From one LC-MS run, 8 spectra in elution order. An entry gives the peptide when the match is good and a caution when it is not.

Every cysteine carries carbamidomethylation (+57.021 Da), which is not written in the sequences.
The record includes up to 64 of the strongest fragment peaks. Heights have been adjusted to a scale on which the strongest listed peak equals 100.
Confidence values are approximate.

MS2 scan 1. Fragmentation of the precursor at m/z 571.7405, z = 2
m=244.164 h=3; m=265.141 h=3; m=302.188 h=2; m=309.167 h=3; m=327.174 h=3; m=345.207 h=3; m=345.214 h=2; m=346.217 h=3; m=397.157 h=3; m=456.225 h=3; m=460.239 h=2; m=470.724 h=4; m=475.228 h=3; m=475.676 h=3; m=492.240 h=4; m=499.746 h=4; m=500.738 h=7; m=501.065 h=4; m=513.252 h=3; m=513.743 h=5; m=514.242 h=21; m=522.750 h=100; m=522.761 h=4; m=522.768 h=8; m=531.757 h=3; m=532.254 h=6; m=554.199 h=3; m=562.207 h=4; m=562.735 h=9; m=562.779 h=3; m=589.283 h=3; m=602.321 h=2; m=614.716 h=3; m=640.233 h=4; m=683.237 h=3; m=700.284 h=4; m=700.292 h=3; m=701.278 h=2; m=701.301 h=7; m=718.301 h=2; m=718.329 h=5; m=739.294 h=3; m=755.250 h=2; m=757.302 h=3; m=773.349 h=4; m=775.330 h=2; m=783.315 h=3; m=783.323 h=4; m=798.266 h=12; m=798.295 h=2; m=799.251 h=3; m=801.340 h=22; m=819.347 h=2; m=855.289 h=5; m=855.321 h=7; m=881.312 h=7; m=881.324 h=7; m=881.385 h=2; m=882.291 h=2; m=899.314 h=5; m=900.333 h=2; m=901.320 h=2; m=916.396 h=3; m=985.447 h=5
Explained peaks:
244.164,y2 +PK
345.214,y3 +T
460.239,y4 +D
589.283,y5 +E
718.329,y6 +E
554.199,b4
683.237,b5 +E
798.266,b6 +D
899.314,b7 +T
701.301,y6-NH3
327.174,b3-H3PO4
456.225,b4-H3PO4
700.292,b6-H3PO4
801.340,b7-H3PO4
881.312,b7-H2O
882.291,b7-NH3
397.157,a3
522.750,parent-H3PO4++
562.735,parent-H2O++
Likeliest peptide: RTS[+79.9663]EEDTPK
P(correct): 0.70
Not ruled out: RT[+79.9663]SEEDTPK 0.30
The fragments leave the site open.

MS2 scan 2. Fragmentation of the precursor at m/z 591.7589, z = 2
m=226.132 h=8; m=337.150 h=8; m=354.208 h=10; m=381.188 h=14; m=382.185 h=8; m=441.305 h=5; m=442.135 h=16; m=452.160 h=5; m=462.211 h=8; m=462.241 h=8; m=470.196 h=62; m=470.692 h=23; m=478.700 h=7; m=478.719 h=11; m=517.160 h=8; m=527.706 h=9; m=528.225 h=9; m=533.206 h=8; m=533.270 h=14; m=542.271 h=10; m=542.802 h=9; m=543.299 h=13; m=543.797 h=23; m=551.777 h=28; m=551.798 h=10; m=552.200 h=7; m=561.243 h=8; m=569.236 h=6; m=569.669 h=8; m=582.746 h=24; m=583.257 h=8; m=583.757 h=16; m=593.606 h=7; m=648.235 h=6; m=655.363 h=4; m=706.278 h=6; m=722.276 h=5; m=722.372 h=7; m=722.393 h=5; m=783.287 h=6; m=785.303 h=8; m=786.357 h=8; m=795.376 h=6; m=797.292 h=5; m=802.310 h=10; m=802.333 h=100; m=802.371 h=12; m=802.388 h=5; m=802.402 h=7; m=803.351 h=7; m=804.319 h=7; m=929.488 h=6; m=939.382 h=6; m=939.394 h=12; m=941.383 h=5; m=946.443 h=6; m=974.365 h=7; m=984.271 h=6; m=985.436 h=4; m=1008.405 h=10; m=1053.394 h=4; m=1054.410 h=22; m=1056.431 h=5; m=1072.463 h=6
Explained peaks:
462.241,y3 +TWR
802.333,y5 +PY[+79.9663]
939.382,y6 +H
470.196,y6++
1054.410,y7 +D
527.706,y7++
381.188,b3 +KDH
1008.405,b7
785.303,y5-NH3
804.319,b6-H2O
582.746,parent-H2O++
442.135,int(PY[+79.9663]T)
Likeliest peptide: KDHPY[+79.9663]TWR
P(correct): 0.99

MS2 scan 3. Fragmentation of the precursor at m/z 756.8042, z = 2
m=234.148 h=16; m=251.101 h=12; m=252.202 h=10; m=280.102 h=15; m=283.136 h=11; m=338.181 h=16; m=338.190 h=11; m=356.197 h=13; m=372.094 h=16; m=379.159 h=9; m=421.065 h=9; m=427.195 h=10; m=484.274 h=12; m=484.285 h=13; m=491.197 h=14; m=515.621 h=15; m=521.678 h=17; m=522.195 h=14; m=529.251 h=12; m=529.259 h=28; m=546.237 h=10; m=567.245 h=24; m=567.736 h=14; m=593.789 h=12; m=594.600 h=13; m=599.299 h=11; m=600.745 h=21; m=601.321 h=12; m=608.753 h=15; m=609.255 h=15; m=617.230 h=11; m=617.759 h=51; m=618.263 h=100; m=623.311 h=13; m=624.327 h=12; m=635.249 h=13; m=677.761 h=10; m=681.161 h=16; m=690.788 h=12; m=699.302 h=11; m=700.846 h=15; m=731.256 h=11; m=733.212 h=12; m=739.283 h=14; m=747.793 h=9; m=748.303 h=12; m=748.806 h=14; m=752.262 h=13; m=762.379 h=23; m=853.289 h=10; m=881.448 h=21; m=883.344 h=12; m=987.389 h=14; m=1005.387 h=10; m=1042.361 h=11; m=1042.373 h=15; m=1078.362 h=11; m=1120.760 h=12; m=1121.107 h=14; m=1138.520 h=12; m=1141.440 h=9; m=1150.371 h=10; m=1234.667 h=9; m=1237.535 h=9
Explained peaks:
234.148,y2 +SK
484.285,y4 +HI
762.379,y6 +YD
567.245,y8++ +QY[+79.9663]
617.759,y9++ +T
699.302,y10++ +Y
987.389,y7-H2O
608.753,y9-H2O++
609.255,y9-NH3++
690.788,y10-NH3++
733.212,b5-H2O
251.101,a2
747.793,parent-H2O++
748.303,parent-NH3++
748.806,parent-NH3++ isotope
Likeliest peptide: DYTQY[+79.9663]YDHISK
P(correct): 0.90

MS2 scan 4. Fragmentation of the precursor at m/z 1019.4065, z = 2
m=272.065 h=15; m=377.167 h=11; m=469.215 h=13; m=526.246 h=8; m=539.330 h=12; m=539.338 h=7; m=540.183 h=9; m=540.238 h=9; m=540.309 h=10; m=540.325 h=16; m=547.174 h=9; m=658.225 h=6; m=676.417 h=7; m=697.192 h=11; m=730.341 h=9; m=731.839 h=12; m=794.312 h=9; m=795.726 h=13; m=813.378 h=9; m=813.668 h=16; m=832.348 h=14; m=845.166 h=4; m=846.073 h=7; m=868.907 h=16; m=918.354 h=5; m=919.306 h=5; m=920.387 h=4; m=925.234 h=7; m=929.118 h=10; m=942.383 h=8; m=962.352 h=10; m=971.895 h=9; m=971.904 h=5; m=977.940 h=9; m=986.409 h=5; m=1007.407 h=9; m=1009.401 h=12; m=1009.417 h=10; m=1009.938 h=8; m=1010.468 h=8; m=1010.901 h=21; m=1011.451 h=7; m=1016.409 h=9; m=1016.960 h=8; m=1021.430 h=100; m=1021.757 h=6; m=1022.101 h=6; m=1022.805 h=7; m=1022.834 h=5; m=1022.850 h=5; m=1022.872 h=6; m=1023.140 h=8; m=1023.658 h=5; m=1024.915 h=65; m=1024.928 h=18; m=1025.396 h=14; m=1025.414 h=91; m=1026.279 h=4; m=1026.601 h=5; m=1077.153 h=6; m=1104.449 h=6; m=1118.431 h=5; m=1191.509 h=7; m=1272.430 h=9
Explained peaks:
377.167,y3 +DDK
920.387,y8
658.225,b4
1118.431,b8
1010.901,parent-NH3++
Likeliest peptide: Y[+79.9663]REEEMTVVEEADDDK
P(correct): 0.50
Not ruled out: YREEEMT[+79.9663]VVEEADDDK 0.10
The fragments leave the site open.

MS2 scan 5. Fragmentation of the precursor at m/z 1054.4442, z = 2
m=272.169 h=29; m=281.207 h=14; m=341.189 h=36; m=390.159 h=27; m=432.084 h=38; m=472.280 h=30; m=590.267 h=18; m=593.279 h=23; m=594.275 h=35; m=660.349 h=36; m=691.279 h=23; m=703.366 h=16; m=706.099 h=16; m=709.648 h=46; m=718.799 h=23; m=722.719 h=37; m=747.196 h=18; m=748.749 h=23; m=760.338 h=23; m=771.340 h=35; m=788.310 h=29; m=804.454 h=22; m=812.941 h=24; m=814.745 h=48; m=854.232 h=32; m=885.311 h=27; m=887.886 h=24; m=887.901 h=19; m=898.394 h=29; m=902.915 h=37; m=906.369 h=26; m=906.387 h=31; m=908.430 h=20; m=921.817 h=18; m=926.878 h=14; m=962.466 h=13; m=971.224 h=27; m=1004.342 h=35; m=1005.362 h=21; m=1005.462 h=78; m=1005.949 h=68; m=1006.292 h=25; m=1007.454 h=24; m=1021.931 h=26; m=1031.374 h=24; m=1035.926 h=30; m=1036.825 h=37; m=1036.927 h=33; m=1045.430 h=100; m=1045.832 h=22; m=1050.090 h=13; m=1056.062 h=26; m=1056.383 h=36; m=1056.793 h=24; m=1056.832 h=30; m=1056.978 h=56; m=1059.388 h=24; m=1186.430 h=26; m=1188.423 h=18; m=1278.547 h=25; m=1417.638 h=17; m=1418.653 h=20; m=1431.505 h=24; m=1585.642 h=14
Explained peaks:
272.169,y2 +PR
472.280,y4 +SI
660.349,y6 +GM
962.466,y9 +TNS
1417.638,y13
788.310,b7
1031.374,b9 +QD
593.279,b6-H3PO4
1431.505,b13-NH3
1005.462,parent-H3PO4++
1045.430,parent-H2O++
1418.653,y13 isotope
Likeliest peptide: EHSGLS[+79.9663]PQDDTNSGMSIPR
P(correct): 0.50
Not ruled out: EHS[+79.9663]GLSPQDDTNSGMSIPR 0.40
The fragments leave the site open.

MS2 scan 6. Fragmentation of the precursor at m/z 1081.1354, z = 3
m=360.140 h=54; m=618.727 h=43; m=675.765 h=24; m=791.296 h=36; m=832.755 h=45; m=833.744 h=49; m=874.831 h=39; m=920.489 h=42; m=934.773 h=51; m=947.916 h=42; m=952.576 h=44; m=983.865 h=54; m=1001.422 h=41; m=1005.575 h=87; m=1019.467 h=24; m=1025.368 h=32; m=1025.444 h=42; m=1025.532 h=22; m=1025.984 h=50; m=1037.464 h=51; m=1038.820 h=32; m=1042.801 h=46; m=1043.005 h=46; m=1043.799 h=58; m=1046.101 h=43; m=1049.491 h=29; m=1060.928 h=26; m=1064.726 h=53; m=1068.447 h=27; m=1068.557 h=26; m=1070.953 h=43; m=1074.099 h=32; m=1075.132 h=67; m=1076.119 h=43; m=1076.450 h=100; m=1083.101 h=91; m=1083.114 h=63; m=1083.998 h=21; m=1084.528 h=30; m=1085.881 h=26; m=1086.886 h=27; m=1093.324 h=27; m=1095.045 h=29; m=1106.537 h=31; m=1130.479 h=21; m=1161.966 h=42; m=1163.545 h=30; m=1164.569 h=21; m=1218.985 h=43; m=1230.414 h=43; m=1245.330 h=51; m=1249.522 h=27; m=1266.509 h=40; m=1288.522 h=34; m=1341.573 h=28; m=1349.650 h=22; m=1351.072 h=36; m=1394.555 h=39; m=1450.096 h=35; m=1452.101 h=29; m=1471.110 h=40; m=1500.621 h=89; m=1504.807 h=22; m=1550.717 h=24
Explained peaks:
1049.491,y9
1025.444,y18++
1288.522,y23++
1450.096,y26++ +PPE
1500.621,y27++ +T
1068.447,b19++
1218.985,b22++ +GED
1075.132,parent-H2O+++
Likeliest peptide: QLTPPEGSS[+79.9663]KSEQDQAENEGEDSAVLMER
P(correct): 0.30
Not ruled out: QLTPPEGS[+79.9663]SKSEQDQAENEGEDSAVLMER 0.25; QLTPPEGSSKS[+79.9663]EQDQAENEGEDSAVLMER 0.25
The fragments leave the site open.

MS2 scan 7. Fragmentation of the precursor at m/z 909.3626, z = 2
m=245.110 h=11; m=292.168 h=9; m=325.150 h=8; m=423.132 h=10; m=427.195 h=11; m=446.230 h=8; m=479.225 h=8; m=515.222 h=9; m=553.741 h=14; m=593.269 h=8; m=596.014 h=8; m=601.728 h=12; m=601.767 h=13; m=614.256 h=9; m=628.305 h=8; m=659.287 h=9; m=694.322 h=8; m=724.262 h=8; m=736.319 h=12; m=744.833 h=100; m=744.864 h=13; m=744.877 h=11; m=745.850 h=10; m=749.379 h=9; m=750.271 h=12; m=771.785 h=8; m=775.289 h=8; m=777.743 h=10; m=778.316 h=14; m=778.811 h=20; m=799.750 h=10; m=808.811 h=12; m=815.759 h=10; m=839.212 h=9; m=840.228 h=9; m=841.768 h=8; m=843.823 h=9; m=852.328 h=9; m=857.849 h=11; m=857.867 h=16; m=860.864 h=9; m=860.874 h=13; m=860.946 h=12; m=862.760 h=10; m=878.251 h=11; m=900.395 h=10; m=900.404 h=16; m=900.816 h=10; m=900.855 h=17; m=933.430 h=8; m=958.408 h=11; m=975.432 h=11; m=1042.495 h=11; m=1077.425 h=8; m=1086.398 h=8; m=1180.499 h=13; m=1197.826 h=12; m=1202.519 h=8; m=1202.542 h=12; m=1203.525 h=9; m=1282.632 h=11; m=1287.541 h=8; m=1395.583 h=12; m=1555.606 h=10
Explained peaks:
933.430,y7
1180.499,y9 +SC
1395.583,y11 +SQ
1555.606,y12 +C
778.316,y12++
423.132,b3 +DFC
614.256,y4-H2O
900.855,parent-NH3++
778.811,y12++ isotope
Likeliest peptide: DFCSQSCLSTY[+79.9663]ELK
P(correct): 0.90

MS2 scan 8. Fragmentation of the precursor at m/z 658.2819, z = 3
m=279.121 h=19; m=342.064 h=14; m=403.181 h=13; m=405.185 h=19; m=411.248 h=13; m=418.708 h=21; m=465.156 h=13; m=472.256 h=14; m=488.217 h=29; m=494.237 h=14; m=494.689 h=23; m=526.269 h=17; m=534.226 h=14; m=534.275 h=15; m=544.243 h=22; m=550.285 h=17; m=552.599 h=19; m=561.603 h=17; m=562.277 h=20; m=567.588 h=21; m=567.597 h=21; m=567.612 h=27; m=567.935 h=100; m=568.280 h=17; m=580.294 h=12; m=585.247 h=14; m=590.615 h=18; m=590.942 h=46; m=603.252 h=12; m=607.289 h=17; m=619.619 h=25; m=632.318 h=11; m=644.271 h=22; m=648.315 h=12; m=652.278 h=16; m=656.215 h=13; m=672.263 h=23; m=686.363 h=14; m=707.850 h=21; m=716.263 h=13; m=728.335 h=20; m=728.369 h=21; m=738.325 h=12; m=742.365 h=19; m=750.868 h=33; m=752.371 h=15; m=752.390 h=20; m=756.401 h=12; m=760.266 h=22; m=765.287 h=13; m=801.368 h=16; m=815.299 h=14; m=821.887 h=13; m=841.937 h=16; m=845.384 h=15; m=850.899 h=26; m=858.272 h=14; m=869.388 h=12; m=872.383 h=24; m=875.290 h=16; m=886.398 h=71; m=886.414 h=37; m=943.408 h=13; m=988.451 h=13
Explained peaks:
411.248,y3 +VHR
526.269,y4 +D
728.335,y6 +SD
886.398,y8 +SA
607.289,y11++ +DLV
750.868,y14++ +SSI
943.408,y17++ +SS[+79.9663]M
342.064,b3 +SSS[+79.9663]
760.266,b7
875.290,b8 +D
869.388,y8-NH3
742.365,y14-NH3++
850.899,y16-H3PO4++
652.278,parent-H2O+++
403.181,int(SSID)
Likeliest peptide: SSS[+79.9663]MSSIDLVSASDDVHR
P(correct): 0.55
Not ruled out: S[+79.9663]SSMSSIDLVSASDDVHR 0.15; SS[+79.9663]SMSSIDLVSASDDVHR 0.10; SSSMS[+79.9663]SIDLVSASDDVHR 0.10
The fragments leave the site open.

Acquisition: The sample derives from Homo sapiens. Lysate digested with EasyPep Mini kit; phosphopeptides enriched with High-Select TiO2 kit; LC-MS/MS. Recorded for this sample: strain: HEK293T; material: cell lysate; extract: TiO2 phosphopeptide enrichment. The proteins underwent trypsin digestion.